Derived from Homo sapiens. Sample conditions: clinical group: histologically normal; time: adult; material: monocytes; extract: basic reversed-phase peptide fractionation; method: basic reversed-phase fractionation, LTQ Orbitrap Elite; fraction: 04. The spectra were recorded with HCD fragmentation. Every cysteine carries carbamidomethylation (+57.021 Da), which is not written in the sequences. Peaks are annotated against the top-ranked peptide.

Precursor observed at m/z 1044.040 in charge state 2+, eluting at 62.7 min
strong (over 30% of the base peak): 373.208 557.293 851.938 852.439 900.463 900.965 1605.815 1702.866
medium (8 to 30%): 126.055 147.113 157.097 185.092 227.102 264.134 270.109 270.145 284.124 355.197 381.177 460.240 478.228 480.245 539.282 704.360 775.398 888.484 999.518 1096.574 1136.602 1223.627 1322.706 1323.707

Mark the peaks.
mz,ion
852.439,y16^2 13C
851.938,y16^2
373.208,y3
557.293,y5
900.965,y17^2 13C
1605.815,y15
1702.866,y16
900.463,y17^2
157.097,internal SP-28
704.360,y6
478.228,internal PPPAD
381.177,internal PPAD
1223.627,y11
185.092,internal SP
775.398,y7
539.282,y5-18
270.145,b3-18
227.102,internal PE
460.240,y4
355.197,y3-18
1323.707,y12 13C
284.124,internal PAD
888.484,y8
480.245,internal PPADV
147.113,y1
1136.602,y10
1322.706,y12

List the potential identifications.
1. LSSPPPADVSTFLAFPSPEK (0.99)

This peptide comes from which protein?
Ran GTPase-activating protein 1 (RANGAP1, P46060), residues 426 to 445.

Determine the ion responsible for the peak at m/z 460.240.
Peak at m/z 460.240, assigned y4: the last 4 residues (SPEK), charge 1+.